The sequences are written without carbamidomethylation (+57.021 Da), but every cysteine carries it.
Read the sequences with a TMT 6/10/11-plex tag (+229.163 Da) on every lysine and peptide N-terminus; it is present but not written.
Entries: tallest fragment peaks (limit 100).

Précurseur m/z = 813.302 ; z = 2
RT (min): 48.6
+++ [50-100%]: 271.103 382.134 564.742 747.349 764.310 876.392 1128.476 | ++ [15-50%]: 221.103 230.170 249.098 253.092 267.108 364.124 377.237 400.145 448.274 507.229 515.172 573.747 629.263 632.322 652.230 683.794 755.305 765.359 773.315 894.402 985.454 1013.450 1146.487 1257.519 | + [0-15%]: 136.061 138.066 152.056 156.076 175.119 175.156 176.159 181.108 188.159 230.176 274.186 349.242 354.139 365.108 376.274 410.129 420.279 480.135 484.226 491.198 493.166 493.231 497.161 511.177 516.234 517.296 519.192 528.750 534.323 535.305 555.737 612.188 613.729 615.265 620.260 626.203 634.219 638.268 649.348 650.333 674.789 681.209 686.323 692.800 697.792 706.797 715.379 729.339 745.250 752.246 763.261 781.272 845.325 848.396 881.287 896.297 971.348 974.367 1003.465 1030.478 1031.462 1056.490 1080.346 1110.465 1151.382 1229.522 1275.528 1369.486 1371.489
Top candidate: FAS[Phospho]DDEHDEHD
Confidence: confident, 99%
Not ruled out: nothing close
Modifications: phosphorylation on S3 | Chemical formula: C61[13C]4H90N16[15N]O30P | From protein: Lupus La protein (SSB, P05455) | Residues: 364-374 | Species: Homo sapiens | Neutral mass: 1624.589 Da | Termini: one end was not made by the enzyme | Order taken from the database: S3-D4, H10-D11
Labelled peaks:
271.103 → y2 +HD
400.145 → y3 +E
515.172 → y4 +D
652.230 → y5 +H
781.272 → y6 +E
896.297 → y7 +D
377.237 → b1 +F
448.274 → b2 +A
845.325 → b5 +S[Phospho]DD
974.367 → b6 +E
613.729 → b8++ +HD
253.092 → y2-H2O
382.134 → y3-H2O
497.161 → y4-H2O
634.219 → y5-H2O
763.261 → y6-H2O
1080.346 → y9-H3PO4
1151.382 → y10-H3PO4
517.296 → b3-H3PO4
632.322 → b4-H3PO4
747.349 → b5-H3PO4
876.392 → b6-H3PO4
1013.450 → b7-H3PO4
507.229 → b7-H3PO4++
1128.476 → b8-H3PO4
564.742 → b8-H3PO4++
1257.519 → b9-H3PO4
629.263 → b9-H3PO4++
697.792 → b10-H3PO4++
349.242 → a1
420.279 → a2
764.310 → p-H3PO4++
249.098 → int. EH-H2O
267.108 → int. EH
511.177 → int. EHDE
519.192 → int. HDEH
230.170 → cleaved tag

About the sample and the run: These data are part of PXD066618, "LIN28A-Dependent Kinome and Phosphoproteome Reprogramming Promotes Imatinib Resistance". Sampled organism(s): Homo sapiens. Recorded for this sample: material: cells; medium: IMDM with GlutaMAX and 10% fetal bovine serum; extract: pSer/pThr phosphopeptides (Ti4+-IMAC). Proteins were cut into peptides with trypsin. Instrument and fragmentation method: Q Exactive Plus, HCD.